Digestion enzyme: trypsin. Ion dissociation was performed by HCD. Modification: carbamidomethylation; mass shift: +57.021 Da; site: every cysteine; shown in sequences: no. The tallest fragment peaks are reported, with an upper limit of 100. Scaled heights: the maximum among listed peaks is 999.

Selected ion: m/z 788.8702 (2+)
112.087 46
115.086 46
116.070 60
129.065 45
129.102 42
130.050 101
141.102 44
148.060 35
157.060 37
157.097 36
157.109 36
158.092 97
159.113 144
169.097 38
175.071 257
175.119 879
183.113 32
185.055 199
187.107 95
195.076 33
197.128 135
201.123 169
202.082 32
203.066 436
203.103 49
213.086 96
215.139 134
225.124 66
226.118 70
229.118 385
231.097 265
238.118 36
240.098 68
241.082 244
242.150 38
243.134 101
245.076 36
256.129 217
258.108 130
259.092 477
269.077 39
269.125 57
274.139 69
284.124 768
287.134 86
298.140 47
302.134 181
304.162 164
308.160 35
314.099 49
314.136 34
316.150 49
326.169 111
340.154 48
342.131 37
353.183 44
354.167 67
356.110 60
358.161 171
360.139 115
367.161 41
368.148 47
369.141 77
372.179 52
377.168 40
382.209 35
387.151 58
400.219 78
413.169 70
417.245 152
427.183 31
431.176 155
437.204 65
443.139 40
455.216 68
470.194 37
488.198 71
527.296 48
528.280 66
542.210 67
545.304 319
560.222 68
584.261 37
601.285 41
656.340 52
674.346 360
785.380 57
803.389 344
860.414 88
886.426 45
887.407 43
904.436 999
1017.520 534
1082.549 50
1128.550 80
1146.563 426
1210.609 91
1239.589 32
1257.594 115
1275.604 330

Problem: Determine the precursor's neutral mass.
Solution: By the relation M = (m/z − 1.00728) × 2, M is 1575.726 Da.

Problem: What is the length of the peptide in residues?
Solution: Its length is 13 residues.

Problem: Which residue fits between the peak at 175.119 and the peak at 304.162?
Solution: A difference of 129.043 is observed; it matches glutamate (E), residue mass 129.043.

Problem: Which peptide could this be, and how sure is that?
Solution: DSVEEITEEQLER
Reliability: 99%

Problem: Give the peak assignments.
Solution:
175.119,y1
304.162,y2
417.245,y3
545.304,y4
674.346,y5
803.389,y6
904.436,y7
1017.520,y8
1146.563,y9
1275.604,y10
203.066,b2
302.134,b3
431.176,b4
560.222,b5
157.109,y1-H2O
158.092,y1-NH3
287.134,y2-NH3
400.219,y3-NH3
527.296,y4-H2O
528.280,y4-NH3
656.340,y5-H2O
785.380,y6-H2O
886.426,y7-H2O
887.407,y7-NH3
1128.550,y9-H2O
1257.594,y10-H2O
185.055,b2-H2O
284.124,b3-H2O
413.169,b4-H2O
542.210,b5-H2O
175.071,a2
274.139,a3
159.113,int. SV-CO
169.097,int. SV-H2O
187.107,int. SV
197.128,int. IT-H2O
201.123,int. VE-CO
203.103,int. TE-CO
213.086,int. TE-H2O
215.139,int. IT
225.124,int. EI-H2O
229.118,int. VE
231.097,int. TE
240.098,int. EQ-H2O
241.082,int. EE-H2O
242.150,int. QL
243.134,int. EI
258.108,int. EQ
259.092,int. EE
298.140,int. SVE-H2O
316.150,int. SVE
342.131,int. TEE-H2O
354.167,int. EEI-H2O
358.161,int. VEE
360.139,int. TEE
369.141,int. EEQ-H2O
372.179,int. EEI
387.151,int. EEQ
488.198,int. TEEQ
112.087,immonium R-NH3

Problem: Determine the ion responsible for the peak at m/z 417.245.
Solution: The peak at m/z 417.245 belongs to y3, i.e. the last 3 residues (LER), charge 1+.

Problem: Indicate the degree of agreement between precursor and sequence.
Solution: The calculated m/z is 788.8705, so the error is -0.4 ppm.

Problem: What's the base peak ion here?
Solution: Peak at m/z 904.436, assigned y7: the last 7 residues (TEEQLER), charge 1+.